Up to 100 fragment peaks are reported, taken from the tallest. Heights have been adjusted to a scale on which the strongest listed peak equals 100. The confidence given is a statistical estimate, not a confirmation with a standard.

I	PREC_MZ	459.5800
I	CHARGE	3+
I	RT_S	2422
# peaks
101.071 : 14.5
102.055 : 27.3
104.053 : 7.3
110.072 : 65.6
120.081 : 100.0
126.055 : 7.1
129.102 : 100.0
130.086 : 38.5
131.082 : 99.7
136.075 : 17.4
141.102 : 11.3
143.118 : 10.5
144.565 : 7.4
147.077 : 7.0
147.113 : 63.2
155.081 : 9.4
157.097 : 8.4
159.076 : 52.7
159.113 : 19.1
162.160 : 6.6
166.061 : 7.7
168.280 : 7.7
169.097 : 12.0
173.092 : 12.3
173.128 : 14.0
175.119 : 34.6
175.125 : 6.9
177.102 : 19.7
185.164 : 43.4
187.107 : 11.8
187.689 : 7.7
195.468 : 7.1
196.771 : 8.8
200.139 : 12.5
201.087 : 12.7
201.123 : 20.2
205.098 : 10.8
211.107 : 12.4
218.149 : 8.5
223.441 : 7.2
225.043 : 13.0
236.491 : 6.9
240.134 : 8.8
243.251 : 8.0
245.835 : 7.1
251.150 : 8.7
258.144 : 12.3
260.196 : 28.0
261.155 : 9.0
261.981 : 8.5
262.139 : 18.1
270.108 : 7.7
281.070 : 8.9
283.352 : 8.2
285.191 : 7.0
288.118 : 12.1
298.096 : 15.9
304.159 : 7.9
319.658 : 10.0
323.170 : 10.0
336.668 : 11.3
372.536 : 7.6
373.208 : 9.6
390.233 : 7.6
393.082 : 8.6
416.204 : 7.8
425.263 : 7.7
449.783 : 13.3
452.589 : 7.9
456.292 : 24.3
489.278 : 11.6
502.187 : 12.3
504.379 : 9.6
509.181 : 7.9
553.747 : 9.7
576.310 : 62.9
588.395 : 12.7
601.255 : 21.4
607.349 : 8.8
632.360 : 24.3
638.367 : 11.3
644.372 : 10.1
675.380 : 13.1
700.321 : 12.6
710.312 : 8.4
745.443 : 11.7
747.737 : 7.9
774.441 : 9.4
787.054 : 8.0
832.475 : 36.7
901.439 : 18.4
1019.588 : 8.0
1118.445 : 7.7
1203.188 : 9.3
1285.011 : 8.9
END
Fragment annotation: y1 (147.113), y2 (262.139), y3 (390.233), y5 (632.360), y6 (745.443), y7 (832.475), b2 (159.076), b3 (288.118), y1-H2O (129.102), y1-NH3 (130.086), y3-NH3 (373.208), y3-NH3^2 (187.107), b3-H2O (270.108), a2 (131.082), int. ASV-H2O (240.134), int. ASV (258.144), Imm-E (102.055)
Suggested sequence: SAEASVSLLEKDK (very high)
Modified residues: none
Chemical formula: C58H101N15O23
Error: -0.9 ppm
Backbone bonds with an ion: 8 of 12
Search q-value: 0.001
From protein: Rho-associated protein kinase (rock1, A0A8C4ERE8)
Neutral mass: 1375.718 Da
Stretches of unproven order: S1-A2, A4-V6, L9-E10

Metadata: The sample material stems from Dicentrarchus labrax. Recorded for this sample: material: liver; time: 85 days of feeding. Digestion enzyme: trypsin. Instrument: Q Exactive.